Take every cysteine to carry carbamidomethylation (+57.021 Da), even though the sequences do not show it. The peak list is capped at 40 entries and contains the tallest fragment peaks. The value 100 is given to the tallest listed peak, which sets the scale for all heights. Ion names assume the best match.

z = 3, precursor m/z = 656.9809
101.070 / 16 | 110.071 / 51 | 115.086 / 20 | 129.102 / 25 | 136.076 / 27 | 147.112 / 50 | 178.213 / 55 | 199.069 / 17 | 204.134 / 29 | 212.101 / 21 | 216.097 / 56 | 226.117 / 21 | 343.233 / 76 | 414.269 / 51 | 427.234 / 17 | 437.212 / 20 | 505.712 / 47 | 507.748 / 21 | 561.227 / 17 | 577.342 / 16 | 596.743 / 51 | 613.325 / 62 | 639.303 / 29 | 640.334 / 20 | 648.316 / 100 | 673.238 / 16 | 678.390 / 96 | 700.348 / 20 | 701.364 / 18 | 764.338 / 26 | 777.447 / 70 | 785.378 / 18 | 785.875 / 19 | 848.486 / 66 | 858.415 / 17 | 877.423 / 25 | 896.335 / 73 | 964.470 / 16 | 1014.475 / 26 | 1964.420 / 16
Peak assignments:
147.112: y1
343.233: y3
414.269: y4
777.447: y7
848.486: y8
785.378: y14^2
877.423: y16^2
216.097: b2
896.335: b8
561.227: b10^2
596.743: b11^2
129.102: y1-18
199.069: b2-17
226.117: internal-PQ
101.070: imm. Q
110.071: imm. H
136.076: imm. Y
785.875: y14^2 isotope
Candidates, best first:
* SQSPHDEDPQAVTYAPVK [almost certain, 99%]
Elemental formula: C85H129N23O31 | Monoisotopic mass: 1967.9225 Da | Precursor error: -0.8 ppm | Share of listed intensity explained: 51% | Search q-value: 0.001 | Observed mass: 1967.921 Da | Specificity: one end was not made by the enzyme | Stretches of unproven order: S1-Q2, S3-P4, H5-D8, P9-Q10, V12-Y14, P16-V17

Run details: Instrument and fragmentation method: Orbitrap Fusion ETD, HCD. The sample consists of synthetic peptides.